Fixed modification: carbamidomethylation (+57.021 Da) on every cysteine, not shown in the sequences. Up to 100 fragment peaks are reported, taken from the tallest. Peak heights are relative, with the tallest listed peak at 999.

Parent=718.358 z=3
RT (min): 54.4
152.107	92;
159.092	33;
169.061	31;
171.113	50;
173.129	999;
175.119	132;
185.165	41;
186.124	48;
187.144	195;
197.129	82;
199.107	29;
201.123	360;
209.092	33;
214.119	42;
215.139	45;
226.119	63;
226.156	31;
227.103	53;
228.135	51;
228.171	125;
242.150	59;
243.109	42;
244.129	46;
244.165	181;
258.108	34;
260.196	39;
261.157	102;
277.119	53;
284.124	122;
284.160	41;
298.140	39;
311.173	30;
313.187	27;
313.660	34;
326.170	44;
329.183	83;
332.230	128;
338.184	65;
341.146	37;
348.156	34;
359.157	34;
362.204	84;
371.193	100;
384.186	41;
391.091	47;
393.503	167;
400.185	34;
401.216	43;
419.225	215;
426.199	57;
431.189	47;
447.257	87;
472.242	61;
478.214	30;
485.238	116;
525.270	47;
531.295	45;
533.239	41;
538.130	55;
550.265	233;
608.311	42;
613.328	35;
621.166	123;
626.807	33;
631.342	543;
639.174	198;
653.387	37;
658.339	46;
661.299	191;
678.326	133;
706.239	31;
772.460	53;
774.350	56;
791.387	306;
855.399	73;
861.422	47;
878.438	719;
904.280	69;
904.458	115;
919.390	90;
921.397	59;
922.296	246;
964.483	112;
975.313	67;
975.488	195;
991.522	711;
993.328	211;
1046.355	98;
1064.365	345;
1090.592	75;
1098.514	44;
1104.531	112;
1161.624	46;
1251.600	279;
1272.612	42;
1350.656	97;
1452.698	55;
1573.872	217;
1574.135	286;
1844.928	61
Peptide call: SIGQGATSTVFEALCPSN(+0.98)GKK [0.90]
PTMs: deamidation on N18
Intensity explained: 31%
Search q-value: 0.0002
Source protein: non-specific serine/threonine protein kinase (G4LW63)
Position in protein: 31-51
Precursor neutral mass: 2152.052 Da
Matched peaks:
332.230: y3
447.257: y4
631.342: y6
791.387: y7
904.458: y8
975.488: y9
1104.531: y10
1251.600: y11
1350.656: y12
201.123: b2
613.328: y6-H2O
774.350: y7-NH3
426.199: b5-NH3
173.129: a2
243.109: internal GQG
348.156: internal FEA
485.238: internal PSN(+0.98)GK

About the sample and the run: The biological material was derived from Schistosoma mansoni. Sample details: material: esophageal fragment; time: adult, 45 days after mouse infection. The digest was prepared with trypsin.